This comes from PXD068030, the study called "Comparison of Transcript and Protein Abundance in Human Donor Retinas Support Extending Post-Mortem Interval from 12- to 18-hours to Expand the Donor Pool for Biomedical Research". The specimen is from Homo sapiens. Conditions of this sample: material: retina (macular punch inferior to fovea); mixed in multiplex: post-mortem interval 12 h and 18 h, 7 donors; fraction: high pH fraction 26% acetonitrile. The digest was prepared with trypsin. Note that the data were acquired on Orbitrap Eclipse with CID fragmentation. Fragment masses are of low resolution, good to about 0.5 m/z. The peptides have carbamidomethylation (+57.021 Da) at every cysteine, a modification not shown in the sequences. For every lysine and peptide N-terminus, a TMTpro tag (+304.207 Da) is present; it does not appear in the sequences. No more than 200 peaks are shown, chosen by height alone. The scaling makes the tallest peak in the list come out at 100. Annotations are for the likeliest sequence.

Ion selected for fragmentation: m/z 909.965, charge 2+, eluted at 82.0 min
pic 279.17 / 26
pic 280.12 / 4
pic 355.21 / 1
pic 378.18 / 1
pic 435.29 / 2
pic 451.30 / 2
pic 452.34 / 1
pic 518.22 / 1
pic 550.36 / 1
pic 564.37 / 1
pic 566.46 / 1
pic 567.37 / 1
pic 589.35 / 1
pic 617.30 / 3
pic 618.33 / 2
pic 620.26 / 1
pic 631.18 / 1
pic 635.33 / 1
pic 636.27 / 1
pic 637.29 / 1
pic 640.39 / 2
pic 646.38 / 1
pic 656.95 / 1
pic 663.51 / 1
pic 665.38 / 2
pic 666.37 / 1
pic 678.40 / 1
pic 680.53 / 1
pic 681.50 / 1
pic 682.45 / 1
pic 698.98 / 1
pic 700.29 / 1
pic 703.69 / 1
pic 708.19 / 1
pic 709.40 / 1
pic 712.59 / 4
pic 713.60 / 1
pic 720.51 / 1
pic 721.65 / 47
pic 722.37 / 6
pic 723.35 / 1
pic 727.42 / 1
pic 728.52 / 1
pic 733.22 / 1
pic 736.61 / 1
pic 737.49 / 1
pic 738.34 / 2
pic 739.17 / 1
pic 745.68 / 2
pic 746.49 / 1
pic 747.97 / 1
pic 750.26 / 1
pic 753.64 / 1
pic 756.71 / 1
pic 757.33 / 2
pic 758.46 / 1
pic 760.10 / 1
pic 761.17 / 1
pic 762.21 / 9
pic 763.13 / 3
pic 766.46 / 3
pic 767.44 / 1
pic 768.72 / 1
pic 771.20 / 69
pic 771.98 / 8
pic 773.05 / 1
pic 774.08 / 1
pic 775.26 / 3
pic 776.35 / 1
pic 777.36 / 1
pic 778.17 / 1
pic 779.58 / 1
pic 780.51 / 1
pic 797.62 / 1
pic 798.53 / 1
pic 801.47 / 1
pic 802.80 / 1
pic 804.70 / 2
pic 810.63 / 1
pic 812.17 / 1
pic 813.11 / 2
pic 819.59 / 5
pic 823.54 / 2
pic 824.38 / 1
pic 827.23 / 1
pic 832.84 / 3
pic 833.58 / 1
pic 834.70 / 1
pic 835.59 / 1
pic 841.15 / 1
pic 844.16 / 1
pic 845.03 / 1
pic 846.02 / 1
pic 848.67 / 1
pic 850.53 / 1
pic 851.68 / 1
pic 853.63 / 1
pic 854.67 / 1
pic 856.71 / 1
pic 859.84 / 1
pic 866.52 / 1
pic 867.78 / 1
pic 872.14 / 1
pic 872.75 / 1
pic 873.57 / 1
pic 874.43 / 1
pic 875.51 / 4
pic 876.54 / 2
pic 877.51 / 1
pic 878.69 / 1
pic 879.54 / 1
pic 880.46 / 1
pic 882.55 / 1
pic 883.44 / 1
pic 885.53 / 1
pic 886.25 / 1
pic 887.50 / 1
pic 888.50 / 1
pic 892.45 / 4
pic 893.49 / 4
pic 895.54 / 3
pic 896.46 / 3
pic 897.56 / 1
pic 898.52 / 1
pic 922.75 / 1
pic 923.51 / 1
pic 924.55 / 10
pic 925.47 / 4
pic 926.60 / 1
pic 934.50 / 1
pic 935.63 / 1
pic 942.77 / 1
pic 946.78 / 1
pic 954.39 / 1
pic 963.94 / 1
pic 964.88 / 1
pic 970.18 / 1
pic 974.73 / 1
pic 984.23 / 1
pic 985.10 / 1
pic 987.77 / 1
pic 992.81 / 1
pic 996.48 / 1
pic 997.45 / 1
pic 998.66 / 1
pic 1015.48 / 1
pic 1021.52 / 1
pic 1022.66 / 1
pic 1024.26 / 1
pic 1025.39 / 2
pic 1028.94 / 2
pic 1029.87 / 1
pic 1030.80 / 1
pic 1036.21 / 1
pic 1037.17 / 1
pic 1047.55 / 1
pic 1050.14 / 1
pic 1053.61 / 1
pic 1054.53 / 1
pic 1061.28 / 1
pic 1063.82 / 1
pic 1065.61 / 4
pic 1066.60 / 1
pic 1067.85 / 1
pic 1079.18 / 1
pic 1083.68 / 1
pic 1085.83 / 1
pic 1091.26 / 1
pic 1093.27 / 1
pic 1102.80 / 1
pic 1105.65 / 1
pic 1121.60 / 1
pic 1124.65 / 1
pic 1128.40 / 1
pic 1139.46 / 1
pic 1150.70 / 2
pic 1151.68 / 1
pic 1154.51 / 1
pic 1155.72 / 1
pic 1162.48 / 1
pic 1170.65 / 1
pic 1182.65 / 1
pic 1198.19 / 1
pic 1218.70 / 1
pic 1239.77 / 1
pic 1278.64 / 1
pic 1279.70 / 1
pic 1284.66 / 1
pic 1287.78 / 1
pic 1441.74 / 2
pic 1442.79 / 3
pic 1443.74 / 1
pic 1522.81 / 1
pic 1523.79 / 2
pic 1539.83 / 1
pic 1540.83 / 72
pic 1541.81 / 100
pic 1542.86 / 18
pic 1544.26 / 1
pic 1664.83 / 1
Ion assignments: y2 (279.17) | y7 (895.54) | b3 (665.38) | b4 (766.46) | b6 (924.55) | b10 (1441.74) | b11 (1540.83) | b3+i (666.37) | b4+i (767.44) | b6+i (925.47)
What it could be:
1. FNVTGTPEQYVPY - 99%
Modified residues: only the fixed ones; Formula: C79[13C]7H124N16[15N]2O25; Bond coverage: 5 of 12; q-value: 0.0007; Species: Homo sapiens; Neutral mass: 1817.915 Da; Specificity: one end was not made by the enzyme